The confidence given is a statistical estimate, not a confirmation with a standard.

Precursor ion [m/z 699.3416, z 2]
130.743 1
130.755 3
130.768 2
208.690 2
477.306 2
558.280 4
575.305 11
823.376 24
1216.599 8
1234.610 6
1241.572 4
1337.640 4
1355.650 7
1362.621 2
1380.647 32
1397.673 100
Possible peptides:
1. RRFDPARGMEY - 90%
Calculated monoisotopic mass: 1396.6670 Da; Matched intensity: 71%; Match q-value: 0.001; Observed mass: 1396.669 Da; Residues whose order the peaks leave open: R2-D4, P5-E10
Peak annotations: b(4)-NH3+ = 558.280, b(4)+ = 575.305, y(7)+ = 823.376, b(10)+ = 1216.599, y(10)+ = 1241.572, prec+ = 1397.673

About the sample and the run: The origin of the sample is Homo sapiens. The sample: material: ovarian tumor tissue; clinical group: high-grade serous ovarian carcinoma; extract: MHC class I immunoprecipitated peptides (W6/32). Data were acquired on peptides that had not been treated with a protease. These spectra were measured on Q Exactive HF.